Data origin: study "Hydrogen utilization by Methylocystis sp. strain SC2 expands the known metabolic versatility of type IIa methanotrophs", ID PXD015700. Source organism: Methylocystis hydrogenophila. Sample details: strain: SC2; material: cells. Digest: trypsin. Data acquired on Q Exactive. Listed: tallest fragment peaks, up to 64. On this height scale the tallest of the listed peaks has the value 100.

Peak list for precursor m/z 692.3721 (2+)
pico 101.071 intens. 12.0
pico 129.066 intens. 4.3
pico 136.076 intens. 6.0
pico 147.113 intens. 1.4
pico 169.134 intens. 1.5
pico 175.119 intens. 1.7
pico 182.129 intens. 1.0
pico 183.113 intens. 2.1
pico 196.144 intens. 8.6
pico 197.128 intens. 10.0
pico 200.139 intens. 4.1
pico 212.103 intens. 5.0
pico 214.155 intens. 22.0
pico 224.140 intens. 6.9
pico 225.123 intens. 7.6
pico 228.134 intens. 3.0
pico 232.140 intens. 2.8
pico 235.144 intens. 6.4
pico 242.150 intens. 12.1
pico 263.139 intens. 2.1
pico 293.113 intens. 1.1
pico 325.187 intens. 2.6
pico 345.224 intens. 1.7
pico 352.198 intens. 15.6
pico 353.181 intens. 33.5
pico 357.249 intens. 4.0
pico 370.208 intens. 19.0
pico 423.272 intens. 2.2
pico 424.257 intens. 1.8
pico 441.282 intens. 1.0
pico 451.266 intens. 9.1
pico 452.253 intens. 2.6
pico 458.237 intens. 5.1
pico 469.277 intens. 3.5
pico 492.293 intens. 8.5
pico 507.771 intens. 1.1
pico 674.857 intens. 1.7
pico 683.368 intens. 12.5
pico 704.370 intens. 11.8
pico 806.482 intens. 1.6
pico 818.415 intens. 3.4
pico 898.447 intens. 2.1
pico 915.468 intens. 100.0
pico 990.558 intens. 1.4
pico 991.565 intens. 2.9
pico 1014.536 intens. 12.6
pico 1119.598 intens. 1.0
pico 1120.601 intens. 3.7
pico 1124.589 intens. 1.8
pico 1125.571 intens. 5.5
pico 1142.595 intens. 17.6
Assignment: QIQVPNPDFIGR [0.99]
PTMs: none
Elemental formula: C62H98N18O18
Calculated mass: 1382.7306 Da
Observed mass: 1382.730 Da
Residues whose order the peaks leave open: Q1-I2, P7-D8
Fragment matches: 175.119 (y1); 232.140 (y2); 345.224 (y3); 492.293 (y4); 704.370 (y6); 818.415 (y7); 915.468 (y8); 458.237 (y8²⁺); 1014.536 (y9); 507.771 (y9²⁺); 1142.595 (y10); 242.150 (b2); 370.208 (b3); 469.277 (b4); 898.447 (y8-NH3); 1124.589 (y10-H2O); 1125.571 (y10-NH3); 224.140 (b2-H2O); 225.123 (b2-NH3); 352.198 (b3-H2O); 353.181 (b3-NH3); 451.266 (b4-H2O); 452.253 (b4-NH3); 101.071 (a1); 214.155 (a2); 441.282 (a4); 683.368 (precursor-H2O²⁺); 169.134 (internal-VP-CO); 197.128 (internal-VP); 200.139 (internal-QV-CO); 212.103 (internal-PN); 228.134 (internal-QV); 325.187 (internal-QVP)